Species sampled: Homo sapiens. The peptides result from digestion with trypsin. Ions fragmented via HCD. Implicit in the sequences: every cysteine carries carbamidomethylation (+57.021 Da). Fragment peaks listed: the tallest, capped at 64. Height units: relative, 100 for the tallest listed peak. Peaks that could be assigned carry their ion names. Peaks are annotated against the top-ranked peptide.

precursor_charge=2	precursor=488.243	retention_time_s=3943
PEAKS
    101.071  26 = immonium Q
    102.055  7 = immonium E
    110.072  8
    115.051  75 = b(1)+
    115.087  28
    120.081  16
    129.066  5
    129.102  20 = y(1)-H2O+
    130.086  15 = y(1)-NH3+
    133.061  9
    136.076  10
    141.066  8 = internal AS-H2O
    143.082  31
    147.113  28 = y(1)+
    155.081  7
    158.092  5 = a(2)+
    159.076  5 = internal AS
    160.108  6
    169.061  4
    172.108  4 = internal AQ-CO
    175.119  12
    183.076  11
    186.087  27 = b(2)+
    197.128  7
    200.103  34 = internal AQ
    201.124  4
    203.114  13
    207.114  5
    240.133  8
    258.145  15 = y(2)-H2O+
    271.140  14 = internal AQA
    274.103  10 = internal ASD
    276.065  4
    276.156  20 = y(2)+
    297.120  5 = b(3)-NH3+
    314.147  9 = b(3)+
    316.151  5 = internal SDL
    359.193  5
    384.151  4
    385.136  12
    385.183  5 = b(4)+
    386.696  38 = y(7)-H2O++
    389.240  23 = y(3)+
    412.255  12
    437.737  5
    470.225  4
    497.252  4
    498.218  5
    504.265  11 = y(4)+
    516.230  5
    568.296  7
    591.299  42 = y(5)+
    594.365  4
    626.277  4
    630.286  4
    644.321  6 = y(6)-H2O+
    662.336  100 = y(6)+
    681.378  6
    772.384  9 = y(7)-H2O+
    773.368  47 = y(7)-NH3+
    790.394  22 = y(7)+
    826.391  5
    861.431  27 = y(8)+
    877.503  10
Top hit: [Carbamyl]-AAQASDLEK
Confidence: very high
Modifications: carbamylation on the N-terminus; Matched intensity: 70%; Backbone bonds with an ion: 8 of 8; Source protein: Transaldolase (TALDO1, P37837); Residues: 278-286; Order not shown by the fragments: none